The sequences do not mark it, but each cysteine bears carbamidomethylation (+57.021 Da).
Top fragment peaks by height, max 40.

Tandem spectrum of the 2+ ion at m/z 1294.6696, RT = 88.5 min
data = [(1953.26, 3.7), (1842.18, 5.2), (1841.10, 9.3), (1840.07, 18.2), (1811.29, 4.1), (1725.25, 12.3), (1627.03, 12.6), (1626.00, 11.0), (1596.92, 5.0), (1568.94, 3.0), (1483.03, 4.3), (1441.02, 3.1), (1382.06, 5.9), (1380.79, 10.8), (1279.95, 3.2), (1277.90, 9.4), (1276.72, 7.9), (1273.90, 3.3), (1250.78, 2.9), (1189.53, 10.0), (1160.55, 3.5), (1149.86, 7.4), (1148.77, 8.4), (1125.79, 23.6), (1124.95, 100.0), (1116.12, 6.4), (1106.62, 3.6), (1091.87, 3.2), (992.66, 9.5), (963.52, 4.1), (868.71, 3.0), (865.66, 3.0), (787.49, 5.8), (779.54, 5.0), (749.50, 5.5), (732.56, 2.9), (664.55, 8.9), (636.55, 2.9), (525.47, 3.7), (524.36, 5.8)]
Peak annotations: y(5) 664.55; y(6) +D 779.54; y(8) +NV 992.66; y(10) +GV 1148.77; y(11) +M 1279.95; y(12) +T 1380.79; y(15) +GST 1626.00; y(17) +DV 1840.07; y(18) +I 1953.26; y(21)++ +PPT 1124.95; b(7) 636.55; b(8) +I 749.50; b(15) 1441.02; b(17) +GV 1596.92; y(10) 13C 1149.86; y(15) 13C 1627.03; y(17) 13C 1841.10
Rank 1: IVGAPPTIDVGSTTMGVNVDQEFIK
Est. probability: 0.99
Elemental formula: C114H186N28O38S | Monoisotopic mass: 2587.3204 Da | Precursor error: +1.7 ppm | Matched intensity: 62% | Backbone bonds with an ion: 10 of 24 | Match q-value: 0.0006 | Precursor neutral mass: 2587.325 Da | Order not shown by the fragments: I1-A4, P5-T7, D9-V10, G11-T13, G16-V17, N18-V19, Q21-K25

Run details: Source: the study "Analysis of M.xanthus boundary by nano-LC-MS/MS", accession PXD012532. In terms of species, the sample is from Myxococcus xanthus DK 1622. Proteomics of Myxococcus xanthus colony boundaries formed between wild-type DK1622 and the incompatible immunity mutant ΔMXAN_0049 on agar plates. Cells from the boundary zone are compared with cells from non-boundary interaction zones (DK1622 against DK1622 and ΔMXAN_0049 against ΔMXAN_0049), with three biological replicates each. Recorded for this sample: strain: DK1622; material: colony cells from interaction zone; medium: CTT agar (1.5%); pairing: wild type with wild type (non-boundary); genotype: wild type. Digestion: trypsin. Data were collected with CID fragmentation on LTQ Orbitrap Velos. Fragments were measured at unit resolution, so match them within 0.5 m/z.